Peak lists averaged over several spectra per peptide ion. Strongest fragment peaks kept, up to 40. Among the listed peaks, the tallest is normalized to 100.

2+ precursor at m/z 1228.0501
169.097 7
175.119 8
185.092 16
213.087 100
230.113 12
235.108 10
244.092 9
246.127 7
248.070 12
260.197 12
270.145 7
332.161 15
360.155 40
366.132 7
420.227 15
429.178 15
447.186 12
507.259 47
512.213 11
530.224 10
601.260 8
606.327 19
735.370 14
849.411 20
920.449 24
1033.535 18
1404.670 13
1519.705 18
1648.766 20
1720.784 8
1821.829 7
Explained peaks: 260.20 [y2], 420.23 [y3], 507.26 [y4], 606.33 [y5], 735.37 [y6], 849.41 [y7], 920.45 [y8], 1033.54 [y9], 1404.67 [y12], 1519.71 [y13], 530.22 [b5-18], 185.09 [int. PD-28], 213.09 [int. PD], 235.11 [int. FS], 244.09 [int. NE], 248.07 [int. SC(cam)], 360.16 [int. PDF], 447.19 [int. PDFS]
Top candidate: STPDFSTAEN(deam)NQELANEVSC(cam)LK [90%]; STPDFSTAENN(deam)QELANEVSC(cam)LK [10%]
Localization is not certain.
Mods: deamidation on N10 and carbamidomethylation on C20
Formula: C101H159N27O42S
Theoretical neutral mass: 2454.0857 Da
Intensity explained: 75%
Protein: Uncharacterized protein YecF (yecF, P0AD07)

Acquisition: Species: Escherichia coli. Precursors were fragmented using HCD.